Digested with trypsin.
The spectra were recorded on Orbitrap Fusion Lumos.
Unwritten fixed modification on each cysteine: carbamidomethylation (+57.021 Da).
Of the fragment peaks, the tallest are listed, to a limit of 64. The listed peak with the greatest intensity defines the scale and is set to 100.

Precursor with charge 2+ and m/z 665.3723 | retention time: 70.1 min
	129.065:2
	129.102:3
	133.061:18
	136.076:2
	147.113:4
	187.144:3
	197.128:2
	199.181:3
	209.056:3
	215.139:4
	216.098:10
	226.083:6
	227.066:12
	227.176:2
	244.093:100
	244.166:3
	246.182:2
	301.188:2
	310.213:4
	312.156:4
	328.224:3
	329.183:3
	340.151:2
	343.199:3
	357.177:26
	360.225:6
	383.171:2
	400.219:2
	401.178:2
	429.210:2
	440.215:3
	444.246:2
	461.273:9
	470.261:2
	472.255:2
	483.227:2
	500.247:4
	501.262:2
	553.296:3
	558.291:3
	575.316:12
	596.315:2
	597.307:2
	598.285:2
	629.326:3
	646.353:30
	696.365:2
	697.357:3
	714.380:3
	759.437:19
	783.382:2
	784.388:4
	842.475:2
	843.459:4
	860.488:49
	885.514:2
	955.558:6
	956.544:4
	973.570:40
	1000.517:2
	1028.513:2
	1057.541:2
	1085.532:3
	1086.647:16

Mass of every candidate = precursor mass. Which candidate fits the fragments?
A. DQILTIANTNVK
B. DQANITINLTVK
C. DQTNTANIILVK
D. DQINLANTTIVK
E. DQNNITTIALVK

The answer is A. A count of matched b and y ions gives 13 for A, 4 for B, 4 for C, 6 for D and 4 for E.

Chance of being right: 99%
Annotated peaks: 244.093 b2; 860.488 y8; 973.570 y9; 646.353 y6; 357.177 b3; 759.437 y7; 1086.647 y10; 227.066 b2-NH3; 575.316 y5; 216.098 a2; 461.273 y4; 360.225 y3; 226.083 b2-H2O; 955.558 y9-H2O; 310.213 internal ILT-H2O; 215.139 internal LT; 956.544 y9-NH3; 843.459 y8-NH3; 147.113 y1; 553.296 b5-H2O; 187.144 internal LT-CO; 558.291 y5-NH3; 199.181 internal IL-CO; 129.102 y1-H2O; 629.326 y6-NH3; 343.199 y3-NH3; 329.183 a3; 328.224 internal ILT; 470.261 b4; 246.182 y2; 197.128 internal LT-H2O; 340.151 b3-NH3; 227.176 internal IL; 429.210 internal NTNV; 401.178 internal ANTN; 842.475 y8-H2O; 444.246 y4-NH3; 400.219 internal TIAN